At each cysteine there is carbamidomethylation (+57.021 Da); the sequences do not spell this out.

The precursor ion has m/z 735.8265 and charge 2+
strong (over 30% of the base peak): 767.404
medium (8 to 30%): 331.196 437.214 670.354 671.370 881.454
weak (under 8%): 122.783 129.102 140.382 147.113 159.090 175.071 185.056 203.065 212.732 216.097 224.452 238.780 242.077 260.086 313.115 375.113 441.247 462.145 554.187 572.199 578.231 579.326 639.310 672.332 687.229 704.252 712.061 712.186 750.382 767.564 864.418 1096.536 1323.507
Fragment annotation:
- y1 +K, 147.113
- y3 +PS, 331.196
- y6 +PNQ, 670.354
- y7 +P, 767.404
- y8 +N, 881.454
- y10 +SQ, 1096.536
- b2 +DS, 203.065
- b3 +G, 260.086
- b4 +D, 375.113
- b5 +S, 462.145
- b7 +QN, 704.252
- y1-H2O, 129.102
- y4-H2O, 441.247
- y7-NH3, 750.382
- y8-NH3, 864.418
- b2-H2O, 185.056
- b3-H2O, 242.077
- b6-H2O, 572.199
- b7-NH3, 687.229
- a2, 175.071
- SQ internal, 216.097
- QNPP internal, 437.214
Interpretation: DSGDSQNPPNQPSK - near certain
Formula: C58H91N19O26
Precursor mass error: +0.1 ppm
Intensity explained: 76%
Backbone bonds with an ion: 9 of 13
Neutral mass: 1469.638 Da
Specificity: one end was not made by the enzyme
Stretches of unproven order: D1-S2, P9-Q11, P12-S13

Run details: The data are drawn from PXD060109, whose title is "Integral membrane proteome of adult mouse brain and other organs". In terms of species, the sample is from Mus musculus. The sample: genotype: wild type; material: intestine; extract: integral membrane fraction (carbonate-extracted); time: adult. Protease: trypsin.